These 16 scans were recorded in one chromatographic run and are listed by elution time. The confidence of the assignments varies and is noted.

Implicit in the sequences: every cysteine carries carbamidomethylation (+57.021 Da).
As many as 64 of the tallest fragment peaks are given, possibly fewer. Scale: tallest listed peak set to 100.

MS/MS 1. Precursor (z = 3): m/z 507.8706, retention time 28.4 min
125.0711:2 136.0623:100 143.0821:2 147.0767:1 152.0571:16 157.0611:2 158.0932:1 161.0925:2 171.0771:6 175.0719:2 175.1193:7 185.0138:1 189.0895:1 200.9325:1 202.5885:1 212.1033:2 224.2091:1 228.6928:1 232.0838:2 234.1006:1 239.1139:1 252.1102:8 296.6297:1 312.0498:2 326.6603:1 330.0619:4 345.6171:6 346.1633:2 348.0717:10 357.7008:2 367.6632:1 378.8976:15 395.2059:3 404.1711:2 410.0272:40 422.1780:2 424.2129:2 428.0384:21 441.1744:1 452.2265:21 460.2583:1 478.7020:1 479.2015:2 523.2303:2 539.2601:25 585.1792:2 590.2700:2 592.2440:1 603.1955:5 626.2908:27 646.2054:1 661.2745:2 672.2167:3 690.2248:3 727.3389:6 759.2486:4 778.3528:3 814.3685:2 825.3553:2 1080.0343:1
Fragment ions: 175.12 (y1); 395.21 (y3); 452.23 (y4); 539.26 (y5); 626.29 (y6); 727.34 (y7); 814.37 (y8); 252.11 (b2); 158.09 (y1-NH3); 234.10 (b2-H2O); 422.18 (b4-H3PO4); 523.23 (b5-H3PO4); 603.20 (b5-H2O); 690.22 (b6-H2O); 345.62 (b6-H2O^2)
Likeliest peptide: HNS[+79.9663]TTSSTSSGGYR
Reliability: moderate, 65%
Other candidates: HNST[+79.9663]TSSTSSGGYR (very low, 25%); HNSTT[+79.9663]SSTSSGGYR (very low, 10%)

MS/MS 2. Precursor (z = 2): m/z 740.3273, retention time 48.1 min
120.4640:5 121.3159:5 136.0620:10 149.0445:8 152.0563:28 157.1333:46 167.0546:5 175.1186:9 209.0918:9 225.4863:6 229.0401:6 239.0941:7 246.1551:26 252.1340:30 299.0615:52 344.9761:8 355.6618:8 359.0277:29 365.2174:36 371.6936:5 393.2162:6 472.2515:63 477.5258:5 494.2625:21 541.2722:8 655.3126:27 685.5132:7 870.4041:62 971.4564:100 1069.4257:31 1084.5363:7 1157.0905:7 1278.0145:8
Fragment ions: 175.12 (y1); 246.16 (y2); 472.25 (y4); 1069.43 (y9); 541.27 (y5-H3PO4); 655.31 (y6-H3PO4); 870.40 (y8-H3PO4); 971.46 (y9-H3PO4); 1084.54 (y10-H3PO4); 209.09 (b2-H2O); 393.22 (b4-H2O); 494.26 (b5-H2O)
Likeliest peptide: EPAITSQNS[+79.9663]PEAR
Reliability: very high, 99%
Modifications: phosphorylation on S9 | Precursor mass error: -0.1 ppm | Order taken from the database: E1-I4, T5-S9, P10-E11

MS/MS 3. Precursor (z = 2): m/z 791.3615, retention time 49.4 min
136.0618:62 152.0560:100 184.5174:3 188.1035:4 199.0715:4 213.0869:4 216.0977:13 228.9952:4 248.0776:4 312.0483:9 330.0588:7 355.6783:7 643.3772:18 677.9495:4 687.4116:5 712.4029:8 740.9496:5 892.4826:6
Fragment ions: 643.38 (y6); 216.10 (b2); 712.40 (y7-H3PO4); 199.07 (b2-NH3); 188.10 (a2)
Likeliest peptide: NTETQPTS[+79.9663]PQLGTK
Reliability: low, 50%
Other candidates: NTET[+79.9663]QPTSPQLGTK (very low, 5%); none of these (low, 45%)

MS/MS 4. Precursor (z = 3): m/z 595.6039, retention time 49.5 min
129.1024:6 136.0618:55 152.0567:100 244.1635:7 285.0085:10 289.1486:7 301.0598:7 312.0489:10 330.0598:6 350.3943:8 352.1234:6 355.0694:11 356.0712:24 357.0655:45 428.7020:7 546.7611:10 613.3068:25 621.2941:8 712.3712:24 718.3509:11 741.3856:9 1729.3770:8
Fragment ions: 244.16 (y2); 621.29 (y5); 718.35 (y6); 613.31 (b6); 712.37 (b7); 129.10 (y1-H2O)
Likeliest peptide: RPGNSTVTSS[+79.9663]PPVT[+79.9663]PK
Reliability: moderate, 65%
Other candidates: RPGNSTVTS[+79.9663]SPPVT[+79.9663]PK (very low, 15%); RPGNSTVT[+79.9663]SSPPVT[+79.9663]PK (very low, 5%)

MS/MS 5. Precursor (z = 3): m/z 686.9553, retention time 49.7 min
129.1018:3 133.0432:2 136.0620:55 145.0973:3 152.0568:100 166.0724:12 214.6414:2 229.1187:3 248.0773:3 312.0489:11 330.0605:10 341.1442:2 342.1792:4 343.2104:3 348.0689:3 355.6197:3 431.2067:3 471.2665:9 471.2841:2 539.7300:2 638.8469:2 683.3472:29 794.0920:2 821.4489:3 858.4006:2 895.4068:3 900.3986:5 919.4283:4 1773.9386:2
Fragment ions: 343.21 (y3); 471.27 (y4); 683.35 (y6); 342.18 (y6^2); 900.40 (y8); 895.41 (b9); 145.10 (a2); 133.04 (Imm-C(cam))
Likeliest peptide: ATPGHTGCLS[+79.9663]PGCPDQPAR
Reliability: high, 90%
Modifications: phosphorylation on S10 | Precursor mass error: -0.4 ppm | Order taken from the database: A1-L9, S10-P11, G12-C13, P14-D15, P17-R19

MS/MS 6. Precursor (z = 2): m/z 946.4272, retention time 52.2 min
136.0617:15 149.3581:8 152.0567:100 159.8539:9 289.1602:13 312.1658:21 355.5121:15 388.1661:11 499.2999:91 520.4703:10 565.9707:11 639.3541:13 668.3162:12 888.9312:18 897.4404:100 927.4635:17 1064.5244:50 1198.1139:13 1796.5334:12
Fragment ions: 289.16 (y2); 499.30 (y4); 388.17 (b5); 639.35 (y6-H3PO4); 927.46 (y9-H3PO4); 1064.52 (y10-H3PO4); 897.44 (precursor-H3PO4^2)
Likeliest peptide: AGAGMITQHSSNAS[+79.9663]PINR
Reliability: high, 85%
Other candidates: none of these (very low, 15%)
Modifications: phosphorylation on S14 | Precursor mass error: -0.5 ppm | Order taken from the database: A1-M5, I6-S14, P15-I16, N17-R18

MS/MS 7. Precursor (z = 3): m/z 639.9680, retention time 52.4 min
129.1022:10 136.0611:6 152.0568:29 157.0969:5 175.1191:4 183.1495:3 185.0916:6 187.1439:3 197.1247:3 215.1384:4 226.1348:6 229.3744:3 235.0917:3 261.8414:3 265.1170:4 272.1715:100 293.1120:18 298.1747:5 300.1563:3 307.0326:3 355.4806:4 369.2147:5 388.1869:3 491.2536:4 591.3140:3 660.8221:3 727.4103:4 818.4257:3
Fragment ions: 175.12 (y1); 272.17 (y2); 185.09 (b2); 298.17 (b3); 369.21 (b4); 818.43 (y16-H3PO4^2); 157.10 (a2)
Likeliest peptide: SPLAMSHASGVKTS[+79.9663]PDPR
Reliability: low, 60%
Other candidates: SPLAMSHASGVKT[+79.9663]SPDPR (very low, 10%); SPLAMSHAS[+79.9663]GVKTSPDPR (very low, 10%); SPLAMS[+79.9663]HASGVKTSPDPR (very low, 10%)

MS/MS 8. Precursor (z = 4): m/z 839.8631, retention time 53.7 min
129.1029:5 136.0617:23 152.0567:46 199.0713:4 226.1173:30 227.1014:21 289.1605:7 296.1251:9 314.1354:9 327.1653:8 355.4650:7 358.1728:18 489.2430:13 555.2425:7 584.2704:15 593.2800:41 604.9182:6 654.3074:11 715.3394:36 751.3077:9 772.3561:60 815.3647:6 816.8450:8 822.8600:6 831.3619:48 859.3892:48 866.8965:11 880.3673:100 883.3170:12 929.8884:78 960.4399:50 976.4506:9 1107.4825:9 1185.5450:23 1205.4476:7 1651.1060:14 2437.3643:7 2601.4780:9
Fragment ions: 289.16 (y2); 489.24 (y4); 715.34 (y6); 358.17 (y6^2); 772.36 (y7); 859.39 (y8); 960.44 (y9); 1185.55 (y11); 593.28 (y11^2); 883.32 (b7); 1205.45 (b10); 751.31 (b13^2); 929.89 (b16^2); 584.27 (y11-H2O^2); 1107.48 (b10-H3PO4); 831.36 (b15-H3PO4^2); 815.36 (precursor-H3PO4^4); 226.12 (int. PQ); 227.10 (int. PE); 296.13 (int. PES-H2O); 314.14 (int. PES); 327.17 (int. PQT); 555.24 (int. PAQEE); 654.31 (int. PAQEEV)
Likeliest peptide: RSS[+79.9663]EEVDGQHPAQEEVPESPQTSGPEAENR
Reliability: low, 45%
Other candidates: RS[+79.9663]SEEVDGQHPAQEEVPESPQTSGPEAENR (low, 45%)

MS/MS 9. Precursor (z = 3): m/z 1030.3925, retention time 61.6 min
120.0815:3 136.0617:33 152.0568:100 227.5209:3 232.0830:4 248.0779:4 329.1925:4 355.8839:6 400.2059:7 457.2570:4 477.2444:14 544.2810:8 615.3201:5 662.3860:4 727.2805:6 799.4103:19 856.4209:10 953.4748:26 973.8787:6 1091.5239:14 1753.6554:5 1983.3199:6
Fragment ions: 329.19 (y3); 457.26 (y4); 544.28 (y5); 615.32 (y6); 799.41 (y8); 400.21 (y8^2); 856.42 (y9); 953.47 (y10); 477.24 (y10^2); 727.28 (b6); 120.08 (Imm-F)
Likeliest peptide: HCDSINSDFGSESGGCGDSS[+79.9663]PGPSASQGPR
Reliability: very low, 35%
Other candidates: HCDSINS[+79.9663]DFGSESGGCGDSSPGPSASQGPR (very low, 15%); HCDSINSDFGSESGGCGDS[+79.9663]SPGPSASQGPR (very low, 15%); HCDSINSDFGS[+79.9663]ESGGCGDSSPGPSASQGPR (very low, 10%); none of these (very low, 25%)

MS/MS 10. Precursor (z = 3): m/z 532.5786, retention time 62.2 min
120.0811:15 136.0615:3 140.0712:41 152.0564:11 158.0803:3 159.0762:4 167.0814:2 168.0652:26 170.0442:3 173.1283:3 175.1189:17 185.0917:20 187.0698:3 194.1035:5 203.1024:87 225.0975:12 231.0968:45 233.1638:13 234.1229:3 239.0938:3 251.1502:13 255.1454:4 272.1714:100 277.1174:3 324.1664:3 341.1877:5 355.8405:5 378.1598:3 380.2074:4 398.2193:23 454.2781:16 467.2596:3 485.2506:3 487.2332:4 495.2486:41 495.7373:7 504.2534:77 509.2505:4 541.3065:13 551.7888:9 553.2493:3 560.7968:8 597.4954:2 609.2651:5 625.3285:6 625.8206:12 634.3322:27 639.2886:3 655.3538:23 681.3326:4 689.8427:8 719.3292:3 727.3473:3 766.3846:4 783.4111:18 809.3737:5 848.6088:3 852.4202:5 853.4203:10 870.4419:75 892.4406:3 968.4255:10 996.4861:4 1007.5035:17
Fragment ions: 175.12 (y1); 272.17 (y2); 639.29 (y5); 968.43 (y8); 553.25 (y9^2); 231.10 (b2); 378.16 (b3); 255.15 (y2-NH3); 341.19 (y3-H3PO4); 454.28 (y4-H3PO4); 541.31 (y5-H3PO4); 655.35 (y6-H3PO4); 783.41 (y7-H3PO4); 870.44 (y8-H3PO4); 1007.50 (y9-H3PO4); 504.25 (y9-H3PO4^2); 560.80 (y10-H3PO4^2); 634.33 (y11-H3PO4^2); 203.10 (a2); 225.10 (int. HS); 251.15 (int. LH); 277.12 (int. EF); 398.22 (int. FLH); 485.25 (int. FLHS); 120.08 (Imm-F)
Likeliest peptide: TEFLHSQNSLS[+79.9663]PR
Reliability: very high, 98%
Modifications: phosphorylation on S11 | Precursor mass error: -0.1 ppm | Order taken from the database: T1-E2, S6-N8, S9-S11

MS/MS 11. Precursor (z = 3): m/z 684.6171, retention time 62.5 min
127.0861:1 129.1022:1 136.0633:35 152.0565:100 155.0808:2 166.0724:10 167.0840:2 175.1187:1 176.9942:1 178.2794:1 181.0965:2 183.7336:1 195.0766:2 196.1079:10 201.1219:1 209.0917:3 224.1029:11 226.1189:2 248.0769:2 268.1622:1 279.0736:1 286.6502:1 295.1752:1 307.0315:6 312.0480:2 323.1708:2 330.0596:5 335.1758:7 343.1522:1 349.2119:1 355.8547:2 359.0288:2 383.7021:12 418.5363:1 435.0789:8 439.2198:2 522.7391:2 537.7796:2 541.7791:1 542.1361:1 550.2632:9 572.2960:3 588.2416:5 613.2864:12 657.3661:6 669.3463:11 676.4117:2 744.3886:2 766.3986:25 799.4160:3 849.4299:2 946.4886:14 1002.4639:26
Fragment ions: 175.12 (y1); 572.30 (y4); 286.65 (y4^2); 669.35 (y5); 335.18 (y5^2); 766.40 (y6); 383.70 (y6^2); 522.74 (y8^2); 849.43 (y7-H3PO4); 946.49 (y8-H3PO4); 537.78 (y9-H3PO4^2); 588.24 (b6-H3PO4); 323.17 (int. PPQ); 550.26 (int. PSNGPP)
Likeliest peptide: YS[+79.9663]PSNGPPQPT[+79.9663]PPPHYR
Reliability: high, 85%
Other candidates: YSPS[+79.9663]NGPPQPT[+79.9663]PPPHYR (very low, 10%)
Modifications: phosphorylation on S2 and phosphorylation on T11 | Precursor mass error: -2.2 ppm | Order taken from the database: Y1-Q9, P10-T11, P14-Y16

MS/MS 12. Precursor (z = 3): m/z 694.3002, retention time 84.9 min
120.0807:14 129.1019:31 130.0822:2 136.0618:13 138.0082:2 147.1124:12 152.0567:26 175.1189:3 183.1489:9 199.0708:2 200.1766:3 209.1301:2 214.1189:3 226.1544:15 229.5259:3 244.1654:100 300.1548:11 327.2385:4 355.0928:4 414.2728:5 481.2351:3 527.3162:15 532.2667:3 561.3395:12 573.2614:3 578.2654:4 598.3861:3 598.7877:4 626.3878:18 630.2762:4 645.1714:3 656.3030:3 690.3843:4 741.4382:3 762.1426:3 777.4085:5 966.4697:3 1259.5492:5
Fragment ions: 147.11 (y1); 244.17 (y2); 414.27 (y4); 561.34 (y5); 690.38 (y6); 777.41 (y7); 327.24 (b3); 527.32 (b5); 626.39 (b6); 129.10 (y1-H2O); 226.15 (y2-H2O); 481.24 (y9-H3PO4^2); 200.18 (a2); 214.12 (int. VN); 300.15 (int. VEA); 120.08 (Imm-F)
Likeliest peptide: KVVEAVNS[+79.9663]DS[+79.9663]DSEFGIPK
Reliability: high, 90%
Modifications: phosphorylation on S8 and phosphorylation on S10 | Precursor mass error: -0.7 ppm | Order taken from the database: K1-V3, E4-A5, N7-D11, G15-I16

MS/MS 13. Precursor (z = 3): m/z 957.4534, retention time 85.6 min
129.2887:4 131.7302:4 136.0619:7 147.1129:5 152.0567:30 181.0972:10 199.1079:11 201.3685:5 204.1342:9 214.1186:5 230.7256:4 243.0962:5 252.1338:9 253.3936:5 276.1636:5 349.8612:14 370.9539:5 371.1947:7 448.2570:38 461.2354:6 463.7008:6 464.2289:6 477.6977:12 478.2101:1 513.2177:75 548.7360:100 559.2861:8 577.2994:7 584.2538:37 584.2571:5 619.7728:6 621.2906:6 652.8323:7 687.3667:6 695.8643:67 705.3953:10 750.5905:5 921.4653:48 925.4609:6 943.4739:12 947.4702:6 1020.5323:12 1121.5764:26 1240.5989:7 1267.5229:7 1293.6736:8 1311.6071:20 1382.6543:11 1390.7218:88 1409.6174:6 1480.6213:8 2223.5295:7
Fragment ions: 147.11 (y1); 204.13 (y2); 448.26 (y4); 577.30 (y5); 705.40 (y6); 921.47 (y8); 461.24 (y8^2); 1020.53 (y9); 1121.58 (y10); 1293.67 (y12); 1390.72 (y13); 695.86 (y13^2); 243.10 (b2); 1267.52 (b11); 1409.62 (b13); 1480.62 (b14); 559.29 (y5-H2O); 1240.60 (b12-H3PO4); 1311.61 (b13-H3PO4); 1382.65 (b14-H3PO4); 181.10 (int. PT-H2O); 199.11 (int. PT); 214.12 (int. AAA); 371.19 (int. PTAT)
Likeliest peptide: [+42.0106]-AEPPS[+79.9663]PVHCVAAAAPTATVSEKEPFGK
Reliability: very high, 99%
Modifications: acetylation on the N-terminus and phosphorylation on S5 | Precursor mass error: +0.9 ppm | Order taken from the database: A1-E2, P3-A11, T16-A17, S20-E21, P24-F25

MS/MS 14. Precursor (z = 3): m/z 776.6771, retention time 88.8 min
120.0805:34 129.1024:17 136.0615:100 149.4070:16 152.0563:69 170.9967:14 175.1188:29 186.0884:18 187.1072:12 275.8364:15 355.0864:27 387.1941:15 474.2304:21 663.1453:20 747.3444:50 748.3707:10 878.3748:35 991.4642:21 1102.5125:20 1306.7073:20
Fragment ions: 175.12 (y1); 387.19 (y3); 474.23 (y4); 747.34 (y6); 878.37 (y7); 991.46 (y8); 120.08 (Imm-F)
Likeliest peptide: EAFAQRPSS[+79.9663]APDLMCLSPDR
Reliability: low, 50%
Other candidates: EAFAQRPS[+79.9663]SAPDLMCLSPDR (low, 40%)

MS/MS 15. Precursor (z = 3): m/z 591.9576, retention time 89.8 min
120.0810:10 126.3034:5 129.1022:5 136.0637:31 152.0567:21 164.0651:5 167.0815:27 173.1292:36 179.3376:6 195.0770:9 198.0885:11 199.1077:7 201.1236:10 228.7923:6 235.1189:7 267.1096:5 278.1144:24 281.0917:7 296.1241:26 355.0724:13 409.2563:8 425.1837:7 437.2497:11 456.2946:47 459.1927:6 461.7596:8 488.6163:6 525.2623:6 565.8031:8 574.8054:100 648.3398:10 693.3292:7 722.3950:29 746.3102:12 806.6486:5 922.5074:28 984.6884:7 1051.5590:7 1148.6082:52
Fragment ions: 456.29 (y4); 722.40 (y6); 922.51 (y8); 461.76 (y8^2); 1051.56 (y9); 1148.61 (y10); 574.81 (y10^2); 648.34 (y11^2); 281.09 (b2); 565.80 (y10-H2O^2); 173.13 (int. SI-CO); 199.11 (int. PT); 201.12 (int. SI); 235.12 (int. HP); 267.11 (int. EH); 120.08 (Imm-F)
Likeliest peptide: LS[+79.9663]PTFPESIEHPLAR
Reliability: high, 85%
Other candidates: LSPT[+79.9663]FPESIEHPLAR (very low, 10%)
Modifications: phosphorylation on S2 | Precursor mass error: +0.6 ppm | Order taken from the database: L1-S2, P3-T4, S8-I9, E10-H11, P12-R15

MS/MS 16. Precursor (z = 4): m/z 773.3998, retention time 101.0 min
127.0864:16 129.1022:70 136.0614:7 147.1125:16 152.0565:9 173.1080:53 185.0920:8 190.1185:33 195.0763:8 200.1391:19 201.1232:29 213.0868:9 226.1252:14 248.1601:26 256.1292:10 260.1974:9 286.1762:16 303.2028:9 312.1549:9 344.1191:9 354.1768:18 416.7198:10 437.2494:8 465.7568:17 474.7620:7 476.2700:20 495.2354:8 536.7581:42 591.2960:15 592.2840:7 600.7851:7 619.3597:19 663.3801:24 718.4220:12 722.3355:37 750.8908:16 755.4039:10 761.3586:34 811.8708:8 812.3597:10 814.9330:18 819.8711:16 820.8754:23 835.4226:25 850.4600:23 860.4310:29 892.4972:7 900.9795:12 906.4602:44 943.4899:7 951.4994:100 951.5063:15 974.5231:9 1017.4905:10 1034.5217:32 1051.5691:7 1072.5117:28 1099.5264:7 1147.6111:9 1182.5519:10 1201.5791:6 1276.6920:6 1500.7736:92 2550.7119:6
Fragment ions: 147.11 (y1); 248.16 (y2); 476.27 (y4); 591.30 (y5); 722.34 (y6); 835.42 (y7); 906.46 (y8); 1034.52 (y9); 1147.61 (y10); 1500.77 (y13); 750.89 (y13^2); 814.93 (y14^2); 850.46 (y15^2); 900.98 (y16^2); 951.51 (y17^2); 1051.57 (y19^2); 761.36 (b7); 860.43 (b8); 495.24 (b9^2); 129.10 (y1-H2O); 1017.49 (y9-NH3); 663.38 (b7-H3PO4); 1072.51 (b10-H2O); 536.76 (b10-H2O^2); 200.14 (int. AK); 201.12 (int. TV); 354.18 (int. PQQ)
Likeliest peptide: TS[+79.9663]PKPAVVETVTTAKPQQIQALMDEVTK
Reliability: moderate, 75%
Other candidates: T[+79.9663]SPKPAVVETVTTAKPQQIQALMDEVTK (very low, 20%)

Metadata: This one is from Homo sapiens. The sample: strain: Nalm-6; material: leukaemia cells isolated from co-culture; health: acute lymphoblastic leukaemia; medium: RPMI 1640 with 10% FBS; extract: phosphopeptides (TiO2 enrichment). Peptides were produced with trypsin as the protease. What were the spectra measured on? Q Exactive.